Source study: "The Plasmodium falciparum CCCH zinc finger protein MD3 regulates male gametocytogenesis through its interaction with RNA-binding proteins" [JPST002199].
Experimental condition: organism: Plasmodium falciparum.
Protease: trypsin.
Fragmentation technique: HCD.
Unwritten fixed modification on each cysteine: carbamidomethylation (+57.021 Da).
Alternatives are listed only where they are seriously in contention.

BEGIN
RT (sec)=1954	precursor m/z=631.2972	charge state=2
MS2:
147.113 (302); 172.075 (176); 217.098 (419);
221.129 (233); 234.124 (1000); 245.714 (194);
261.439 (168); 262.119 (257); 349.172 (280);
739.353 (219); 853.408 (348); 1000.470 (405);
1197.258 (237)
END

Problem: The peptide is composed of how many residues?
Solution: Peptide length = 10 residues.

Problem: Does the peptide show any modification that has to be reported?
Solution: None to report.

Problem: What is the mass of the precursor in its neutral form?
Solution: Result 1260.580 Da; calc: (m/z − 1.00728) × 2.

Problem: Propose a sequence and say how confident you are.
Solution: NFFNNYISDK
How sure: near certain, 99%
Other contenders: none found

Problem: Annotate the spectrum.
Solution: {"147.113": "y1", "349.172": "y3", "853.408": "y7", "262.119": "b2", "234.124": "a2"}

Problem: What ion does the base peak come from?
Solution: m/z 234.124 = a2; the first 2 residues (NF), charge 1+, minus CO.